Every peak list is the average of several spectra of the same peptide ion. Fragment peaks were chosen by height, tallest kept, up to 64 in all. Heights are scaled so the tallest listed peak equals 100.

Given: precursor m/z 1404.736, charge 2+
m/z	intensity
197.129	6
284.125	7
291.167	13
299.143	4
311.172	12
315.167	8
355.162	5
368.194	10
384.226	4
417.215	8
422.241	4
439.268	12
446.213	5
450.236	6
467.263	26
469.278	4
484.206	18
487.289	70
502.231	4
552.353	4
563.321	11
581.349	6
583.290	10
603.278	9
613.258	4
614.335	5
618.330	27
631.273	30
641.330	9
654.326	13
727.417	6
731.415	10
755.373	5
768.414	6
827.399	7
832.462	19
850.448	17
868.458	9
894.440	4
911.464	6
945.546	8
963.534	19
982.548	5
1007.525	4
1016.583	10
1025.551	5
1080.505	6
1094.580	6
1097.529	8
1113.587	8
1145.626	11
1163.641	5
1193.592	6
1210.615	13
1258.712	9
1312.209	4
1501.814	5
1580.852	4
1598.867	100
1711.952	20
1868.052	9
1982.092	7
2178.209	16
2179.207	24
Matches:
  GEPAEFPVNGVIPGWIEALTLMPVGSK, probability 99%
Modified residues: none
Molecular formula: C130H202N30O37S
Theoretical neutral mass: 2807.4568 Da
Explained intensity: 76%
Order taken from the database: G1-P3, P7-V8, G10-V11, G14-W15, P23-V24, G25-K27
Annotated peaks:
1598.867  y15
487.289  y5
631.273  b6
618.330  y6
467.263  internal PVNGV
2179.207  y21 M+1
1711.952  y16
832.462  y8
484.206  b5
2178.209  y21
291.167  y3
654.326  internal PGWIEA
1210.615  b12
311.172  internal PVN
1145.626  y11
368.194  internal PVNG
583.290  internal PGWIE
1016.583  y10
731.415  y7
1868.052  y18
641.330  internal PAEFPV
603.278  a6
1258.712  y12
1097.529  b11
945.546  y9
827.399  b8
284.125  b3
1982.092  y19
197.129  internal PV
1080.505  b11-NH3
1193.592  b12-NH3
355.162  b4
1501.814  y14
982.548  y19-H2O^2+
469.278  y5-H2O
613.258  b6-H2O
384.226  internal NGVI
1580.852  y15-H2O

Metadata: The sample was obtained from Escherichia coli. Ion dissociation was performed by HCD.